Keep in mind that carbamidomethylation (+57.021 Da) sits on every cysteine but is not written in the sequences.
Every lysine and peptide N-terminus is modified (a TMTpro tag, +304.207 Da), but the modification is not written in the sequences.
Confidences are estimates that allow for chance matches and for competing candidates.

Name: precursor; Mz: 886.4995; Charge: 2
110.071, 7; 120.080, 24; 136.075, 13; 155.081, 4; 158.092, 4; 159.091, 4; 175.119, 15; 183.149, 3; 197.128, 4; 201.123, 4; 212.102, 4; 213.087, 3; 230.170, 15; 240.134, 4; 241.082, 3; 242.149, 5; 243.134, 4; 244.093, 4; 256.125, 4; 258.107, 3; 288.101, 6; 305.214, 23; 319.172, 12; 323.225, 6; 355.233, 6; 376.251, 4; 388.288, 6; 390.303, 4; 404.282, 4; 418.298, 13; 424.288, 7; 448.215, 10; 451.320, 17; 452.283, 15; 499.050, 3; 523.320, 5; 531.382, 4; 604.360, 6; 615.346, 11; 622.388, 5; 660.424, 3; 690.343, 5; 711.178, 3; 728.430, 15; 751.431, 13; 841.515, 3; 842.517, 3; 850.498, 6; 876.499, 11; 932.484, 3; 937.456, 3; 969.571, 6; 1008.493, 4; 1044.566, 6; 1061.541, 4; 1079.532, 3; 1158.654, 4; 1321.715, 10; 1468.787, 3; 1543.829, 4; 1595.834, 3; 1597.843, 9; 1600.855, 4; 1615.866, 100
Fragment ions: {"y1 +R": 175.119, "y3 +GS": 319.172, "y4 +E": 448.215, "y6 +LE": 690.343, "y9 +IQL": 1044.566, "b1 +F": 452.283, "b2 +Y": 615.346, "b3 +I": 728.430, "b4 +I": 841.515, "b5 +Q": 969.571, "y1-NH3": 158.092, "a1": 424.288, "internal-IIQ": 355.233, "F immonium": 120.080, "Y immonium": 136.075, "cleaved tag": 305.214, "b4 M+1": 842.517}
Sequences that fit:
* FYIIQLLEEGSR 99%
Modified residues: only the fixed ones | Calculated monoisotopic mass: 1770.9841 Da | Matched intensity: 34% | Bonds covered: 9 of 11 | Residues whose order the peaks leave open: L7-E8, G10-S11

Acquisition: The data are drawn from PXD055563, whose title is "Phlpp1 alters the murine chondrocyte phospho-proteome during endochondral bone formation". Sample origin: Mus musculus. Conditions of this sample: material: chondrocytes; extract: total protein (unenriched); fraction: 08. Protease for the digest: trypsin. The data come from Orbitrap Fusion Lumos.